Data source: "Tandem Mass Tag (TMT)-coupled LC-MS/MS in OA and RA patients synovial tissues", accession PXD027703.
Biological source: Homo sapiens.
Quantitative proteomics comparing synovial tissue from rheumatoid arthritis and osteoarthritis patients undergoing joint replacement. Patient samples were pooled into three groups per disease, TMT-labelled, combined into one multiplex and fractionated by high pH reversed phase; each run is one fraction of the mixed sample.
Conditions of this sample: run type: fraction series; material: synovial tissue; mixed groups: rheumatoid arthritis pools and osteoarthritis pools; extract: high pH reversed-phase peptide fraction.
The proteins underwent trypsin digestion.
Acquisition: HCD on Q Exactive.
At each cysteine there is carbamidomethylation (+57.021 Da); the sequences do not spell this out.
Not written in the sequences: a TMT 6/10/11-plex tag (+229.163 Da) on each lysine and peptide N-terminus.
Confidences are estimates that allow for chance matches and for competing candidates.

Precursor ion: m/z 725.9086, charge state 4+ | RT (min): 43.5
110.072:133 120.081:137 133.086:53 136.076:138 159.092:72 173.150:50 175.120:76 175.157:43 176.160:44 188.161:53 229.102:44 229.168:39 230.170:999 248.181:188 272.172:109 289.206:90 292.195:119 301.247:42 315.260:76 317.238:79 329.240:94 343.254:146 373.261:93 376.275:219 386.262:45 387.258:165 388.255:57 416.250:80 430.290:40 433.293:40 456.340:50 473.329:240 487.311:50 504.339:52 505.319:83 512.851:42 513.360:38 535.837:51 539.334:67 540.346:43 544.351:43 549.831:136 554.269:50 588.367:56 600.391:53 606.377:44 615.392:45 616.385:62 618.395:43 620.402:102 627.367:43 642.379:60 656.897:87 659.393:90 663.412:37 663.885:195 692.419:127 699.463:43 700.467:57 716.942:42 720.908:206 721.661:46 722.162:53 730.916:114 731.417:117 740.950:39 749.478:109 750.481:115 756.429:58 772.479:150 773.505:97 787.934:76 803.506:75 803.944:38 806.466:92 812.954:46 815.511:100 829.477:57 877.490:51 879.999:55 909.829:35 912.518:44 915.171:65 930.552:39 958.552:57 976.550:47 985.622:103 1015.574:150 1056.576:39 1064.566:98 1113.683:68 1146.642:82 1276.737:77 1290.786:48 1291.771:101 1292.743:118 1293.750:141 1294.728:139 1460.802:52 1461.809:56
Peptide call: WKPPMIDNPSYQGIWKPR
Est. probability: 99%
Modifications: only the fixed ones
Molecular formula: C128[13C]12H213N30[15N]3O31S
Monoisotopic mass: 2899.6140 Da
Precursor error: -3.0 ppm
Explained intensity: 37%
Bonds covered: 12 of 17
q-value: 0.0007
Protein match: Calnexin (CANX, P27824)
Protein positions: 383-400
Marked peaks:
- Y immonium, 136.076
- W immonium, 159.092
- y_1, 175.120
- whole tag, 230.170
- y_2, 272.172
- b_2²⁺, 387.258
- a_1, 388.255
- b_1, 416.250
- b_5²⁺, 549.831
- int. PPMID, 554.269
- b_6²⁺, 606.377
- b_7²⁺, 663.885
- b_8²⁺, 720.908
- parent-NH3⁴⁺, 721.661
- y_10²⁺, 730.916
- y_10²⁺+i, 731.417
- b_2, 773.505
- y_11²⁺, 787.934
- b_10-H2O²⁺, 803.944
- b_10²⁺, 812.954
- y_4, 815.511
- y_6, 985.622
- y_16²⁺, 1064.566
- y_7, 1113.683
- y_8, 1276.737